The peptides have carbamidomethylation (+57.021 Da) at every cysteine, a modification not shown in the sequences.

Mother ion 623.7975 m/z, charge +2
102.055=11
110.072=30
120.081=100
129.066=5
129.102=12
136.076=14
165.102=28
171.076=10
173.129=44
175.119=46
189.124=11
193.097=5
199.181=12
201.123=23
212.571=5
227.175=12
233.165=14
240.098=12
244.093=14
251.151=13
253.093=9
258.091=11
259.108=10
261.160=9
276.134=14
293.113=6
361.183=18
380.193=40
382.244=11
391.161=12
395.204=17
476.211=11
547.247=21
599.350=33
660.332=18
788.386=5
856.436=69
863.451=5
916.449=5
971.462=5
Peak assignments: [(175.12, "y1 +R"), (599.35, "y5"), (380.19, "y6++ +C"), (856.44, "y7 +P"), (971.46, "y8 +D"), (276.13, "b2 +FQ"), (391.16, "b3 +D"), (259.11, "b2-NH3"), (244.09, "int QD"), (258.09, "int PC"), (120.08, "immonium F")]
Possible identities:
1) FQDPCPVLDR - secure, 99%
Modified residues: only the fixed ones; Theoretical neutral mass: 1245.5812 Da; Share of listed intensity explained: 47%; Bond coverage: 5 of 9; Species: Homo sapiens; Measured neutral mass: 1245.580 Da; Termini: one end was not made by the enzyme

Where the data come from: The sample derives from Homo sapiens. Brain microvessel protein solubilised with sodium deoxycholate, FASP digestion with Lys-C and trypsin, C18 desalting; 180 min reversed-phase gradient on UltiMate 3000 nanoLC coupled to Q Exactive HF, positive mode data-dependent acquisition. Experimental condition: material: brain microvessels; extract: tryptic peptides (FASP). The digestion used trypsin. For these measurements the instrument was Q Exactive HF and fragmentation was done by HCD.